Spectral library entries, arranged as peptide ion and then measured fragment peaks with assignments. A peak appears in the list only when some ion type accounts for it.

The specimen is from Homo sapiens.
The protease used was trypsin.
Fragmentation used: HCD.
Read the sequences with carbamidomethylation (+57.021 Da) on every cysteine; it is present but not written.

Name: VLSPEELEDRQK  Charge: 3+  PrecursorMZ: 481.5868
> 102.055 [152] <imm E>
> 129.101 [43] <y1-H2O>
> 185.164 [906] <a2>
> 213.159 [345] <b2>
> 258.143 [36] <y2-NH3>
> 314.135 [83] <int SPE>
> 356.144 [93] <int PEE>
> 379.231 [320] <b4-H2O>
> 381.858 [40] <y9^3>
> 431.270 [130] <y3>
> 443.173 [82] <int SPEE>
> 514.752 [90] <y8-H2O^2>
> 523.754 [90] <y8^2>
> 546.297 [158] <y4>
> 572.284 [754] <y9^2>
> 584.792 [136] <b10^2>
> 606.794 [142] <y10-H2O^2>
> 615.798 [999] <y10^2>
> 657.320 [39] <y5-H2O>
> 663.830 [39] <y11-NH3^2>
> 788.425 [210] <y6>
> 917.468 [236] <y7>
> 1046.501 [217] <y8>
Estimated confidence: confident

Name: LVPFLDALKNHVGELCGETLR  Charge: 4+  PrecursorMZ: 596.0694
> 102.055 [40] <imm E>
> 110.071 [106] <imm H>
> 120.081 [549] <imm F>
> 133.042 [140] <imm C(cam)>
> 157.133 [42] <int AL-CO>
> 175.118 [100] <y1>
> 185.129 [54] <int AL>
> 185.164 [999] <a2>
> 187.070 [48] <int DA>
> 201.123 [61] <int LD-CO>
> 213.159 [295] <b2>
> 217.133 [562] <int PF-CO>
> 229.118 [40] <int LD>
> 245.127 [440] <int PF>
> 300.153 [63] <int LDA>
> 358.211 [101] <int PFL>
> 368.176 [52] <y6^2>
> 389.250 [154] <y3>
> 473.241 [113] <int PFLD>
> 518.291 [87] <y4>
> 544.273 [77] <int PFLDA>
> 575.313 [464] <y5>
> 657.359 [51] <int PFLDAL>
> 691.359 [70] <y18^3>
> 723.706 [412] <y19^3>
> 735.337 [265] <y6>
> 756.878 [62] <y13^2>
> 757.381 [87] <y13^2 iso1>
> 813.425 [71] <y14^2>
> 848.427 [134] <y7>
> 848.939 [87] <y15^2>
> 849.437 [168] <y15^2 iso1>
> 897.942 [43] <y16-NH3^2>
> 906.453 [190] <y16^2>
> 954.487 [44] <y17-NH3^2>
> 962.995 [240] <y17^2>
> 963.496 [320] <y17^2 iso1>
> 977.466 [47] <y8>
> 1034.489 [494] <y9>
> 1036.519 [222] <y18^2>
> 1133.554 [108] <y10>
> 1384.665 [45] <y12>
> 1385.657 [53] <y12 iso1>
Estimated confidence: confident

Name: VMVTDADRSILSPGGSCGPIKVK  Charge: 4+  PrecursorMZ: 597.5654
> 104.053 [99] <imm M>
> 129.102 [164] <y1-H2O>
> 130.086 [43] <y1-NH3>
> 147.112 [79] <y1>
> 203.120 [999] <a2>
> 231.115 [461] <b2>
> 246.179 [77] <y2>
> 299.134 [36] <int SPGG>
> 330.183 [40] <b3>
> 374.273 [60] <y3>
> 473.260 [46] <y9^2>
> 501.773 [35] <y10^2>
> 541.294 [52] <y11-H2O^2>
> 550.298 [663] <y11^2>
> 584.411 [45] <y5>
> 593.814 [192] <y12^2>
> 614.664 [47] <y18^3>
> 641.431 [113] <y6>
> 650.357 [42] <y13^2>
> 686.692 [104] <y20^3>
> 719.712 [137] <y21^3>
> 720.045 [210] <y21^3 iso1>
> 801.462 [62] <y7>
> 888.492 [41] <y8>
> 921.492 [42] <y18^2>
> 945.511 [76] <y9>
> 970.493 [34] <y19-NH3^2>
> 979.002 [78] <y19^2>
> 1002.535 [181] <y10>
> 1029.534 [133] <y20^2>
> 1099.590 [274] <y11>
> 1186.623 [79] <y12>
Estimated confidence: confident